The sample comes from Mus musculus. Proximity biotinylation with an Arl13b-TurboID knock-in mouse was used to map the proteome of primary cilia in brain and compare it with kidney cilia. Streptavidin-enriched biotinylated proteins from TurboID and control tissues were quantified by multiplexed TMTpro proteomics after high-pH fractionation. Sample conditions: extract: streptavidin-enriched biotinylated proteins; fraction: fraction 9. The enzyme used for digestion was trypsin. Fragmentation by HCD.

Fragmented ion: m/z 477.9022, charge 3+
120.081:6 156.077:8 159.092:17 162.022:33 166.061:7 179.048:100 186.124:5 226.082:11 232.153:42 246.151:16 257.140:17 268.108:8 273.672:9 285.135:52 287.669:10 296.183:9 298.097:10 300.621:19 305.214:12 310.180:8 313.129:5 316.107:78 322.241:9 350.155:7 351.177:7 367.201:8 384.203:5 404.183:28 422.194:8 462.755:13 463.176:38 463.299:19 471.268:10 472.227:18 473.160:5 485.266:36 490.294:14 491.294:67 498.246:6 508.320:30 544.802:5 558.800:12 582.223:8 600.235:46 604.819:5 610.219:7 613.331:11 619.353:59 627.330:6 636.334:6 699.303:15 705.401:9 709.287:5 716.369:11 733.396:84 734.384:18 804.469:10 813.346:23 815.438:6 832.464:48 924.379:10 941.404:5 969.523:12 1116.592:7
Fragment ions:
120.081  immonium F
159.092  immonium W
179.048  y1
257.140  int HF-CO
285.135  int HF
298.097  y2-H2O
300.621  y4(2+)
305.214  intact tag
316.107  y2
350.155  y5(2+)
351.177  int NVH
384.203  int VHF
422.194  int HFH
463.176  y3
463.299  a1
472.227  precursor-NH3(3+)
485.266  b5(2+)
491.294  b1
498.246  int NVHF
558.800  b6(2+)
582.223  y4-H2O
600.235  y4
619.353  b2
627.330  b7(2+)
699.303  y5
705.401  a3
716.369  b3-NH3
733.396  b3
804.469  a4
813.346  y6
815.438  b4-NH3
832.464  b4
924.379  y7-NH3
941.404  y7
969.523  b5
1116.592  b6
Peptide call: [TMTpro]-WQNVHFHC[Carbamidomethyl] (99%)
Modifications: a TMTpro tag on the N-terminus and carbamidomethylation on C8; Molecular formula: C59[13C]7H91N17[15N]2O15S; Theoretical neutral mass: 1430.6838 Da; Matched intensity: 72%; Bond coverage: 7 of 7; Source protein: Calcium/calmodulin-dependent protein kinase type II subunit beta (Camk2b, P28652); Residues: 526-533; Organism: Mus musculus; Measured neutral mass: 1430.685 Da; Order taken from the database: none